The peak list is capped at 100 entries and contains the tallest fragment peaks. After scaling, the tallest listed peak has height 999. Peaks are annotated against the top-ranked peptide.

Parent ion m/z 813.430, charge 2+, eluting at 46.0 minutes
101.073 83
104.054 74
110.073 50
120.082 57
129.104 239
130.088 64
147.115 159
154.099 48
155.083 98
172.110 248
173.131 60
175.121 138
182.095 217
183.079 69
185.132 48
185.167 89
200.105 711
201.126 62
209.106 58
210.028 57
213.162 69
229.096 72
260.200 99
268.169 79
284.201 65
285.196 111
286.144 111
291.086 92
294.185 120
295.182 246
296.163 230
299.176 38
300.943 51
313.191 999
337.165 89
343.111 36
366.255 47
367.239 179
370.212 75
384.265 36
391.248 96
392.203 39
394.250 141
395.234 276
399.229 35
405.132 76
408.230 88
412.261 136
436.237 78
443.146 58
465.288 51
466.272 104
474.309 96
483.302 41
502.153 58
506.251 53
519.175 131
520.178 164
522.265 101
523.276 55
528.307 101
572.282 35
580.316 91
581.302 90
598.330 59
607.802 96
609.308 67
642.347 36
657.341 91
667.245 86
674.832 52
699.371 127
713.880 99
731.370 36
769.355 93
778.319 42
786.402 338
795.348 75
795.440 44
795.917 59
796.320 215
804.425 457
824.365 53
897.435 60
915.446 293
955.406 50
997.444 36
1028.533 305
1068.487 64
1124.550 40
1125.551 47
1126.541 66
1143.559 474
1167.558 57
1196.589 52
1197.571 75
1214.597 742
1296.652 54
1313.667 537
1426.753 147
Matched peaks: 101.073: a1, 104.054: imm(M), 110.073: imm(H), 129.104: y1-H2O, 130.088: y1-NH3, 147.115: y1, 172.110: a2, 182.095: b2-H2O, 183.079: b2-NH3, 185.132: internal AI, 185.167: internal IV-CO, 200.105: b2, 213.162: internal IV, 260.200: y2, 284.201: internal AIV, 285.196: a3, 286.144: internal VAD, 295.182: b3-H2O, 296.163: b3-NH3, 313.191: b3, 384.265: a4, 394.250: b4-H2O, 395.234: b4-NH3, 399.229: internal IVAD, 412.261: b4, 465.288: b5-H2O, 466.272: b5-NH3, 483.302: b5, 506.251: y9-NH3++, 528.307: y4, 572.282: y10++, 580.316: b6-H2O, 581.302: b6-NH3, 598.330: b6, 607.802: y11++, 609.308: b12-H2O++, 642.347: y5, 657.341: y12++, 674.832: b13-H2O++, 699.371: y6, 713.880: y13++, 731.370: b14-H2O++, 786.402: y7, 804.425: parent-H2O++, 897.435: y8-H2O, 915.446: y8, 1028.533: y9, 1125.551: y10-H2O, 1126.541: y10-NH3, 1143.559: y10, 1196.589: y11-H2O, 1197.571: y11-NH3, 1214.597: y11, 1296.652: y12-NH3, 1313.667: y12, 1426.753: y13
Suggested sequence: QAIVADLESGNHMLK
Certainty: 99%
Molecular formula: C69H116N20O23S
Calculated monoisotopic mass: 1624.8243 Da
Cleavages seen: 12 of 14
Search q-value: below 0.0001
Precursor neutral mass: 1624.845 Da

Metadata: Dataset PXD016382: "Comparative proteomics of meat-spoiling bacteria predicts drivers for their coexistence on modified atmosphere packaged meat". Experimental condition: material: bacterial cells; medium: meat simulation medium; time: exponential growth phase. Digest: trypsin. Acquired on Q Exactive HF-X with HCD.